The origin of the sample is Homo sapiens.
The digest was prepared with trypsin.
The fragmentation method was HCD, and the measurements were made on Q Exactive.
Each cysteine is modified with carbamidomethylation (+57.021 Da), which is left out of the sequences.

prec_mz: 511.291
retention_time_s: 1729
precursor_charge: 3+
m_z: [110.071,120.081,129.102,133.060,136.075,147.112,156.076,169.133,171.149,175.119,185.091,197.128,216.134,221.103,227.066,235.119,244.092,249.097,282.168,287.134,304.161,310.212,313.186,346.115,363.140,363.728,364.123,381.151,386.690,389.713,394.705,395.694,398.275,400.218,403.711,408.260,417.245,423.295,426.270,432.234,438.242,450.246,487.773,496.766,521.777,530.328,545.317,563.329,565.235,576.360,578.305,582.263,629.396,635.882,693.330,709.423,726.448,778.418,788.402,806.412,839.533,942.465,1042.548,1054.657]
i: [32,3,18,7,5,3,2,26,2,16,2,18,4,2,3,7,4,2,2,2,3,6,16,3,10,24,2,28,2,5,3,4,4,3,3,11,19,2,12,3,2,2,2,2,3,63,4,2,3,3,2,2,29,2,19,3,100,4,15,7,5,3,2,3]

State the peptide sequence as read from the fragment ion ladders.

The neutral mass of the precursor (m/z 511.291, 3+) is 1530.851 Da.

y series, C-terminal end first, starting from the mass of water plus a proton (19.018):
y1 175.119: +156.101 = R
y2 304.161: +129.042 = E
y3 417.245: +113.084 = L/I
y4 530.328: +113.083 = L/I
y5 629.396: +99.068 = V
y6 726.448: +97.052 = P
y7 839.533: +113.085 = L/I
y9 1054.657: +215.124 = a gap consistent with K + S
Subtract the last y ion from the whole peptide (MH+): 477.20 = a gap (residues unknown)

Reading from the N-terminal end, the b series starts at a proton (1.007):
b2 244.092: +243.085 = a gap consistent with D + Q, or E + N, or G + W
b3 381.151: +137.059 = H
b5 565.235: +184.084 = a gap consistent with P + S
b6 693.330: +128.095 = K
b7 806.412: +113.082 = L/I

From b 381.151, y 1054.657 and the neutral mass: 97.06 = P
From b 565.235, y 1054.657 and the neutral mass: 87.03 = S

Combined: <gap 243.085>HPSKLPVLLER. These steps give only the mass of each gap. L is written for L/I.

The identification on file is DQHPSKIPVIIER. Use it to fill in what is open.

243.085 Da is DQ, whose residues add up to 243.086.
The whole peptide comes to 1530.852 Da, against 1530.851 measured.

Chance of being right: 0.99
Identified fragments: 110.071: immonium H, 169.133: int. PV-CO, 175.119: y1, 185.091: int. PS, 197.128: int. PV, 216.134: int. SK, 227.066: b2-NH3, 235.119: int. HP, 244.092: b2, 287.134: y2-NH3, 304.161: y2, 310.212: int. IPV, 313.186: int. PSK, 363.140: b3-H2O, 363.728: y6++, 364.123: b3-NH3, 381.151: b3, 394.705: b7-H2O++, 400.218: y3-NH3, 403.711: b7++, 417.245: y3, 423.295: int. IPVI, 426.270: int. PSKI, 450.246: int. HPSK, 530.328: y4, 565.235: b5, 576.360: y10++, 629.396: y5, 635.882: y11-H2O++, 693.330: b6, 709.423: y6-NH3, 726.448: y6, 778.418: a7, 788.402: b7-H2O, 806.412: b7, 839.533: y7, 1054.657: y9